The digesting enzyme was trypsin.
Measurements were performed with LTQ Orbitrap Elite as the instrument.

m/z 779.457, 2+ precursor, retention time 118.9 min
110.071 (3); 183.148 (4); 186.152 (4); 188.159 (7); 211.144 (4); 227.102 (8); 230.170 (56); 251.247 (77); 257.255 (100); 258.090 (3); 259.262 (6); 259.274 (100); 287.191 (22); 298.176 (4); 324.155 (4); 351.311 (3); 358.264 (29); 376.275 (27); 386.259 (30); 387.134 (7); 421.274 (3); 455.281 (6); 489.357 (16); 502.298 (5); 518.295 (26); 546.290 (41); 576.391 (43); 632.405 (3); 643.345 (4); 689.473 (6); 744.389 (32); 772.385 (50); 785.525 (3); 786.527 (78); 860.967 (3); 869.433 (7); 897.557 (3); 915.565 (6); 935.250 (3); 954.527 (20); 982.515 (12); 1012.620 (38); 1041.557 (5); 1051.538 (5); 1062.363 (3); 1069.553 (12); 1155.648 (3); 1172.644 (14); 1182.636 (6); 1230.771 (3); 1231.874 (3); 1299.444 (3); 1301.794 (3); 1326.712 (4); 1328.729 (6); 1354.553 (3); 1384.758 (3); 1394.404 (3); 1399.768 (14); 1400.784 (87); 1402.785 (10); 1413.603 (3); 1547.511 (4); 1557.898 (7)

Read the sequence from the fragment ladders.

The precursor, m/z 779.457 with charge state 2+, has neutral mass 1556.899 Da.

Reading from the C-terminal end, the y series starts at water plus a proton (19.018):
y1 376.275: +357.257 = K(+229.16)
y2 489.357: +113.082 = L/I
y3 576.391: +87.034 = S
y4 689.473: +113.082 = L/I
y5 786.527: +97.054 = P
y6 915.565: +129.038 = E
y7 1012.620: +97.055 = P
y8 1172.644: +160.024 = C(+57.02)
Remainder from the last y ion to MH+: 385.26 = a gap that fits R, or G + V, after taking off the terminal +229.16 (order open)

b ions read from the N-terminal end; the starting point is a proton (1.007):
b1 287.191: +286.184 = G with the terminal +229.16
b2 386.259: +99.068 = V
b3 546.290: +160.031 = C(+57.02)
b4 643.345: +97.055 = P
b5 772.385: +129.040 = E
b6 869.433: +97.048 = P
b7 982.515: +113.082 = L/I
b8 1069.553: +87.038 = S
b9 1182.636: +113.083 = L/I
From the last b ion up to MH+ less water: 357.26 = K(+229.16)

Sequence matched: [TMT6plex]-GVC[Carbamidomethyl]PEPISLK[TMT6plex] (theoretical mass 1556.900 Da). Note that the steps do not separate L from I.

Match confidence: firm
Ion assignments:
mz,ion
786.527,y5
230.170,cleaved tag
772.385,b5
576.391,y3
546.290,b3
1012.620,y7
744.389,a5
386.259,b2
358.264,a2
376.275,y1
518.295,a3
287.191,b1
954.527,a7
489.357,y2
1172.644,y8
982.515,b7
1069.553,b8
227.102,PE internal
869.433,b6
387.134,C[Carbamidomethyl]PE internal
1557.898,precursor
689.473,y4
1182.636,b9
915.565,y6
1041.557,a8
1051.538,b8-H2O
298.176,PIS internal
211.144,PI internal
643.345,b4
183.148,PI-CO internal
324.155,PEP internal
897.557,y6-H2O
258.090,C[Carbamidomethyl]P internal